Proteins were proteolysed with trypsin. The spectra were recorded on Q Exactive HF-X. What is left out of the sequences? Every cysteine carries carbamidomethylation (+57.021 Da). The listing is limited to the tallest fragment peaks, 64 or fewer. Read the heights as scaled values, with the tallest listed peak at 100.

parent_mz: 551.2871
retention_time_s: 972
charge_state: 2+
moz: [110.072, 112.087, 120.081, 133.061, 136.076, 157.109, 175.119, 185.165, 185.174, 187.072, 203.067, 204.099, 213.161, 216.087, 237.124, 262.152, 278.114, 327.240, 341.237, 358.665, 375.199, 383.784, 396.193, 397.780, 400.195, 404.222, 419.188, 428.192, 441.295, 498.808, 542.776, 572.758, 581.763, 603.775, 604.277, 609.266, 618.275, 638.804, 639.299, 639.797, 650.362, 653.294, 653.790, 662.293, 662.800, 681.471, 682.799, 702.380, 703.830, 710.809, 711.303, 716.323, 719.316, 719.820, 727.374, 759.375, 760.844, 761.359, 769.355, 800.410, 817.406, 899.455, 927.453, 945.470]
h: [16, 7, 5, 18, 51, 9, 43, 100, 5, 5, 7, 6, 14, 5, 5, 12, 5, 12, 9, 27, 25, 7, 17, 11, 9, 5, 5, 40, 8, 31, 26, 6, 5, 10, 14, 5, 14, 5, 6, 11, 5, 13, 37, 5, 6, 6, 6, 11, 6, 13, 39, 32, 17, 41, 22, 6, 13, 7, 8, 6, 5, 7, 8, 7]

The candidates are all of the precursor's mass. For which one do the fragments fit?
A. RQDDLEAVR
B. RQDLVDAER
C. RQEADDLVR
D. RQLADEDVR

Answer: B (RQDLVDAER).

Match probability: 99%
Fragment matches:
ion	m/z
R-NH3 immonium	112.087
y1-H2O	157.109
y1	175.119
y3	375.199
b3	400.195
p-NH3^2	542.776
y6	702.380
b6	727.374
y7	817.406
a8	899.455
b8	927.453
y8	945.470